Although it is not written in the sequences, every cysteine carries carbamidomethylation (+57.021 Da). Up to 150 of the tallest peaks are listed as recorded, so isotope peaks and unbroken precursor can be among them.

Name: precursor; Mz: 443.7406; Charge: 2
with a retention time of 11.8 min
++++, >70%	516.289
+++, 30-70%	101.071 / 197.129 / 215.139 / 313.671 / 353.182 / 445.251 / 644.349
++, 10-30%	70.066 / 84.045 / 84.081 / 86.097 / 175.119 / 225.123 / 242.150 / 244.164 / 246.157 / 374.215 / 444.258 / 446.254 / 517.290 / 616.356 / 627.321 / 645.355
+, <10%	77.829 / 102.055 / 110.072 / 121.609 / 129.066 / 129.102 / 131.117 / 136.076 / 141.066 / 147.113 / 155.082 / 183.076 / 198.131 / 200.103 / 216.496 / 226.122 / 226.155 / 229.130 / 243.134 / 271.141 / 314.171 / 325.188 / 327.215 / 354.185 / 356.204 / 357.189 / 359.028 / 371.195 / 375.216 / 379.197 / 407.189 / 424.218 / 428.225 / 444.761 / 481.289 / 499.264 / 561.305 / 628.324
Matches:
1) ELQAAQAR - 99%
Modified residues: none
Chemical formula: C36H63N13O13
Mass error: -0.2 ppm
Explained intensity: 64%
Bond coverage: 5 of 7
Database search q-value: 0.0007
Observed mass: 885.467 Da
Stretches of unproven order: E1-L2
Fragment annotation:
ion	m/z
imm(E-H2O)	84.045
imm(L/I)	86.097
imm(Q)	101.071
a1	102.055
y1	175.119
int QA	200.103
a2	215.139
b2-H2O	225.123
y2-NH3	229.130
int LQ	242.150
b2	243.134
y2	246.157
int QAA	271.141
b3-H2O	353.182
b3-H2O isotope	354.185
y3-H2O	356.204
y3-NH3	357.189
b3	371.195
y3	374.215
y3 isotope	375.216
b4-H2O	424.218
y4-NH3	428.225
y5-NH3	499.264
y5	516.289
y5 isotope	517.290
y6-NH3	627.321
y6-NH3 isotope	628.324
y6	644.349
y6 isotope	645.355

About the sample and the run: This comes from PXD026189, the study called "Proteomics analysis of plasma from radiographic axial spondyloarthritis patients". Sample species: Homo sapiens. The sample: material: depleted plasma; time: baseline; treatment: none (pre-treatment); clinical group: axial spondyloarthritis, responder. Proteolysis: trypsin. The spectra were recorded on Q Exactive HF.